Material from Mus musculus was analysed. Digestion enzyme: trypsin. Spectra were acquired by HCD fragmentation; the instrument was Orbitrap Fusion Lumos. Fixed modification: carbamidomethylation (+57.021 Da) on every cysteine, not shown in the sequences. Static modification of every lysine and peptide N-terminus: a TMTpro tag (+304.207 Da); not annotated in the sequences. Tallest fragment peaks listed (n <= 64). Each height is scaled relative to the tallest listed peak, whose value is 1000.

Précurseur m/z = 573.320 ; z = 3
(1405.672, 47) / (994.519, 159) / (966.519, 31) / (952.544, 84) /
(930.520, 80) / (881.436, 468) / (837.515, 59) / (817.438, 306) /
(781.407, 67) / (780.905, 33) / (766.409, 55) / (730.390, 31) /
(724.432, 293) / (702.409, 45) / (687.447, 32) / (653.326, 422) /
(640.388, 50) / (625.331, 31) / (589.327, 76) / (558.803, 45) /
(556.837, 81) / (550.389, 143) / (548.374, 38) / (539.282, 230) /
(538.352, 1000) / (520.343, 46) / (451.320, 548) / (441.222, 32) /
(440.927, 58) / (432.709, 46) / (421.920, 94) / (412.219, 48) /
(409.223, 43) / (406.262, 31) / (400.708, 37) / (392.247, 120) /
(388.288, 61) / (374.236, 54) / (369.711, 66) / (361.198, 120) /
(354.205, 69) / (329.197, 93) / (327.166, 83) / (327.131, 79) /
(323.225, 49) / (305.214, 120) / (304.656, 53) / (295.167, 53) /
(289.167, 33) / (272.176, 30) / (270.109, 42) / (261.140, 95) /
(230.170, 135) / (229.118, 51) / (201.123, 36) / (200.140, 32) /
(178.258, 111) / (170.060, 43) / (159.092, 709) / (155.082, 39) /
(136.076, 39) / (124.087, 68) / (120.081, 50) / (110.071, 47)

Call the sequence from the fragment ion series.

The neutral mass calculated from the precursor m/z 573.320 and charge 3+ is 1716.938 Da.

y fragments, read from the C-terminus, starting with one water and one proton (19.018):
y1 451.320: +432.302 = K(+304.21)
y2 538.352: +87.032 = S
y3 724.432: +186.080 = W
y4 837.515: +113.083 = L/I
y5 952.544: +115.029 = D
From: last y ion; to: whole peptide (MH+); difference: 765.40 = unidentified residues

Take a proton (1.007) as the start and read the b series from the N-terminus:
b1 392.247: +391.240 = S with the terminal +304.21
b2 539.282: +147.035 = M(+15.99)
b3 653.326: +114.044 = N
b4 766.409: +113.083 = L/I
b5 881.436: +115.027 = D
b6 994.519: +113.083 = L/I
Gap between the last b ion and the whole peptide (MH+, less water): 705.42 = unidentified residues

Result: SM[Oxidation]NIDLWSK, 1716.937 Da (calculated). These steps cannot tell L from I.

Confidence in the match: near certain, 99%
Peak annotations:
| m/z | ion |
|---|---|
| 159.092 | imm W |
| 201.123 | int(ID-28) |
| 229.118 | int(ID) |
| 305.214 | intact tag |
| 354.205 | y3-17(2+) |
| 392.247 | b1 |
| 451.320 | y1 |
| 520.343 | y2-18 |
| 538.352 | y2 |
| 539.282 | b2 |
| 589.327 | b3-64 |
| 625.331 | a3 |
| 653.326 | b3 |
| 702.409 | b4-64 |
| 724.432 | y3 |
| 766.409 | b4 |
| 817.438 | b5-64 |
| 837.515 | y4 |
| 881.436 | b5 |
| 930.520 | b6-64 |
| 952.544 | y5 |
| 966.519 | a6 |
| 994.519 | b6 |